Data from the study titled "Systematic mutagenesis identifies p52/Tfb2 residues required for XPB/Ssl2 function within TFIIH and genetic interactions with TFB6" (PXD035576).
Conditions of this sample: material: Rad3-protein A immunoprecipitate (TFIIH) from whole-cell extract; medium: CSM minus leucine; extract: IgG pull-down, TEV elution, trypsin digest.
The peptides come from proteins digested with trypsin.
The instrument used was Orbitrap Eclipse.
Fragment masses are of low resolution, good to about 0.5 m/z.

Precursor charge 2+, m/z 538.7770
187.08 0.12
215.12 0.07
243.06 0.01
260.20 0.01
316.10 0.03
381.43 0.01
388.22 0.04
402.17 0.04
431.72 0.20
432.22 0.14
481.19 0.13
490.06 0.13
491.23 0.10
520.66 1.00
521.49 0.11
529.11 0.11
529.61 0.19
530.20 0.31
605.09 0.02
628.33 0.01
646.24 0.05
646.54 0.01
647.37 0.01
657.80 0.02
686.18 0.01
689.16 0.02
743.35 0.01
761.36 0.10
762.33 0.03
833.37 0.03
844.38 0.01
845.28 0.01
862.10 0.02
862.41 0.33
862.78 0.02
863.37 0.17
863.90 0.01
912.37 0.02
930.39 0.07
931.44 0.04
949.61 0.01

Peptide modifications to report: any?
The answer is no.

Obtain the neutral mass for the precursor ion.
Take the m/z, subtract 1.00728, multiply what remains by 2, and you get 1075.539 Da.

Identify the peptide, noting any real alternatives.
DVTDEEKLK, probability 0.99

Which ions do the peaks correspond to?
187.08 (a2), 215.12 (b2), 260.20 (y2), 316.10 (b3), 388.22 (y3), 431.72 (y7^2+), 481.19 (y8^2+), 530.20 (precursor-18^2+), 646.24 (y5), 689.16 (b6), 761.36 (y6), 762.33 (y6 13C), 862.41 (y7), 912.37 (b8-18), 930.39 (b8), 931.44 (b8 13C)

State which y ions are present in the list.
y2, y3, y5, y6, y7 and y8.